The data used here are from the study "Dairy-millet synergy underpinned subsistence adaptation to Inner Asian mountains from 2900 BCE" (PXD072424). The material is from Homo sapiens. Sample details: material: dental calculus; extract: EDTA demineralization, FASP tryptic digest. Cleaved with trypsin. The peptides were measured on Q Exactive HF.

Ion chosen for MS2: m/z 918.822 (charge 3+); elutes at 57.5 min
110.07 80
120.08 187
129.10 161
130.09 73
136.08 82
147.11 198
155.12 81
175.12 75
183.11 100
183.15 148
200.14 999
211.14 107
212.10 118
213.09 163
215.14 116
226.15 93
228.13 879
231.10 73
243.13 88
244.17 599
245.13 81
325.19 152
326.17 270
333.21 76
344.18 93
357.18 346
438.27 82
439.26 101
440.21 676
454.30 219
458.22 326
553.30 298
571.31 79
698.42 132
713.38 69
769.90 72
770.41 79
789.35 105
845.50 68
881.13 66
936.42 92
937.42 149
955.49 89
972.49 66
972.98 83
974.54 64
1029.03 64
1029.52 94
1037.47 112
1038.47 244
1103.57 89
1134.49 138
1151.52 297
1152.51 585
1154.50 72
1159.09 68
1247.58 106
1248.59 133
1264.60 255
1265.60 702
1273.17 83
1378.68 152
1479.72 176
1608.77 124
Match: LPNLLQLHLEHN[Deamidated]N[Deamidated]LEEFPFPLPK (35%) or LPNLLQ[Deamidated]LHLEHN[Deamidated]NLEEFPFPLPK (30%) or LPNLLQ[Deamidated]LHLEHNN[Deamidated]LEEFPFPLPK (25%)
Same sequence; the site is what is uncertain.
Source protein: Osteomodulin (OMD, Q99983); Neutral mass: 2753.444 Da
Fragment annotation, taking the likeliest candidate: H immonium 110.07, F immonium 120.08, y1-H2O 129.10, y1-NH3 130.09, y1 147.11, a2 183.15, b2 211.14, y2-H2O 226.15, y2 244.17, b3 325.19, b4 438.27, y4 454.30, y6 698.42, b13++ 769.90, b13++ 13C 770.41, y7 845.50, y22+++ 881.13, b16++ 955.49, y16-H2O++ 972.98, y8 974.54, b17++ 1029.03, y17-H2O++ 1029.52, y9 1103.57, y19++ 1159.09